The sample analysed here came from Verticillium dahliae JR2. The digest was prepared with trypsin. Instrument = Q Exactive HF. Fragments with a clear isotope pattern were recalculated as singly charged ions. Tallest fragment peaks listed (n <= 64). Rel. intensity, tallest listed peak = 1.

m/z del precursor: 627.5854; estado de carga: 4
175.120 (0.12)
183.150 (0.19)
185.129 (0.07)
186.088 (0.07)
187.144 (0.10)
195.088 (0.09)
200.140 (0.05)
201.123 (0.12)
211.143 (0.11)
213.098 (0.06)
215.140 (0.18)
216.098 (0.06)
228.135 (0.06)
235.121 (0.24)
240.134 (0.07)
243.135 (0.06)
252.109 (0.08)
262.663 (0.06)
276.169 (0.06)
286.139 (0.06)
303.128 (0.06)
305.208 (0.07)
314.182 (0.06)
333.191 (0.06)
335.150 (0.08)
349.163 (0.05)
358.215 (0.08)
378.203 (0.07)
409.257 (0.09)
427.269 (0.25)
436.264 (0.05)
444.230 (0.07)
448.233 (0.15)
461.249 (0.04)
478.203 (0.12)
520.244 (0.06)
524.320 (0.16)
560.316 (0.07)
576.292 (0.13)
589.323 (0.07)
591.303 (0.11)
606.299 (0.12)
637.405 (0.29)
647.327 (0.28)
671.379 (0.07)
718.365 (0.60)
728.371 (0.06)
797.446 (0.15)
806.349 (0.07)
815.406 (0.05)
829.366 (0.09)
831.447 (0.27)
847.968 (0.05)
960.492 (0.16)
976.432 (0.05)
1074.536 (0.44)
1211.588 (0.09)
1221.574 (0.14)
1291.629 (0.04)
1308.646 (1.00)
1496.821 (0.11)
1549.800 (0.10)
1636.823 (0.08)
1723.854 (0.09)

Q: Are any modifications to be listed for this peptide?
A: Yes. Mods: carbamidomethylation on C22.

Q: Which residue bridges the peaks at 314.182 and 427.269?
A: Gap 113.087: leucine or isoleucine (L/I), residue mass 113.084.

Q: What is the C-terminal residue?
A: Arginine, R.

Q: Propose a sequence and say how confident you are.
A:
1) GQKIPIFSSAGLPHNEIAAQIC(cam)R: 99%

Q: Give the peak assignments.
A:
175.120 → y1
335.150 → y2
448.233 → y3
576.292 → y4
647.327 → y5
718.365 → y6
831.447 → y7
960.492 → y8
1074.536 → y9
1211.588 → y10
606.299 → y10++
1308.646 → y11
1549.800 → y14
1636.823 → y15
1723.854 → y16
186.088 → b2
314.182 → b3
427.269 → b4
524.320 → b5
262.663 → b5++
637.405 → b6
1291.629 → y11-NH3
409.257 → b4-H2O
183.150 → IP-CO internal
185.129 → IA internal
211.143 → IP internal
215.140 → EI-CO internal
216.098 → SAG internal
235.121 → PH internal
243.135 → EI internal
252.109 → HN internal
303.128 → SSAG internal
349.163 → PHN internal
358.215 → PIF internal
478.203 → PHNE internal

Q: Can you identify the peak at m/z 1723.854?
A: m/z 1723.854 is due to y16, that is, the last 16 residues (SSAGLPHNEIAAQICR), charge 1+.

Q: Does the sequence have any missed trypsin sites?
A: The number of missed sites is 1: after K3.